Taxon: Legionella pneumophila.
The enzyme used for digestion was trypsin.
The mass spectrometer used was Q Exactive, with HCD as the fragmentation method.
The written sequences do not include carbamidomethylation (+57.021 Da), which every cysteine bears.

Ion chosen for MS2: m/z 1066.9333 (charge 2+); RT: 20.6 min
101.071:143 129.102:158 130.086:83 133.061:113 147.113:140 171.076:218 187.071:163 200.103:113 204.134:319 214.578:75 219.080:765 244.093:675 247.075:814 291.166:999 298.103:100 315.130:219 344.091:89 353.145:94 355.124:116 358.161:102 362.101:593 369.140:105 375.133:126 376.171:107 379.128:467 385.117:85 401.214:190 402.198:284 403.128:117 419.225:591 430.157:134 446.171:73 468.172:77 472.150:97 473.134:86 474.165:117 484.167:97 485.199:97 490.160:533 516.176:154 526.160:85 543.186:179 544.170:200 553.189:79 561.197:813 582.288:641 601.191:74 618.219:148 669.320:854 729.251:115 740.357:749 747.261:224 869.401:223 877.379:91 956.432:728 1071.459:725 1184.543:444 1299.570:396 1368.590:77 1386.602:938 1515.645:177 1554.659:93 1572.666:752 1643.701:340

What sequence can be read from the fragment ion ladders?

The 2+ precursor ion, m/z 1066.9333, has neutral mass 2131.852 Da.

y series | from C-terminus | start H2O + H+ (19.018):
y1 147.113: +128.095 = K
y2 204.134: +57.021 = G
y3 291.166: +87.032 = S
y4 419.225: +128.059 = Q
y5 582.288: +163.063 = Y
y6 669.320: +87.032 = S
y7 740.357: +71.037 = A
y8 869.401: +129.044 = E
y9 956.432: +87.031 = S
y10 1071.459: +115.027 = D
y11 1184.543: +113.084 = L/I
y12 1299.570: +115.027 = D
y13 1386.602: +87.032 = S
y14 1515.645: +129.043 = E
y15 1572.666: +57.021 = G
y16 1643.701: +71.035 = A
Taking the last y ion from MH+ leaves 489.16 = unidentified residues

b ions in order from the N-terminus, measured from a proton (1.007):
b2 247.075: +246.068 = a gap that may be D + M (this step gives no order)
b3 362.101: +115.026 = D
b4 490.160: +128.059 = Q
b5 561.197: +71.037 = A
b6 618.219: +57.022 = G
b7 747.261: +129.042 = E

So far the sequence reads [246.068]DQAGESDLDSEASYQSGK, with masses in place of the unread parts. Leu and Ile weigh the same, so both are written L.

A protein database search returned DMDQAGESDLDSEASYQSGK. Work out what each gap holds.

246.068 = DM (calculated 246.067)
The peptide's calculated mass is 2131.849 Da.

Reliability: 99%
Assignments:
mz,ion
147.113,y1
204.134,y2
291.166,y3
419.225,y4
582.288,y5
669.320,y6
740.357,y7
869.401,y8
956.432,y9
1071.459,y10
1184.543,y11
1299.570,y12
1386.602,y13
1515.645,y14
1572.666,y15
1643.701,y16
247.075,b2
362.101,b3
490.160,b4
561.197,b5
618.219,b6
747.261,b7
129.102,y1-H2O
130.086,y1-NH3
401.214,y4-H2O
402.198,y4-NH3
1368.590,y13-H2O
1554.659,y15-H2O
877.379,y17-H2O(2+)
344.091,b3-H2O
472.150,b4-H2O
473.134,b4-NH3
543.186,b5-H2O
544.170,b5-NH3
601.191,b6-NH3
729.251,b7-H2O
219.080,a2
187.071,internal GE
200.103,internal QA
244.093,internal DQ
315.130,internal DQA
375.133,internal MDQ
446.171,internal MDQA
101.071,immonium Q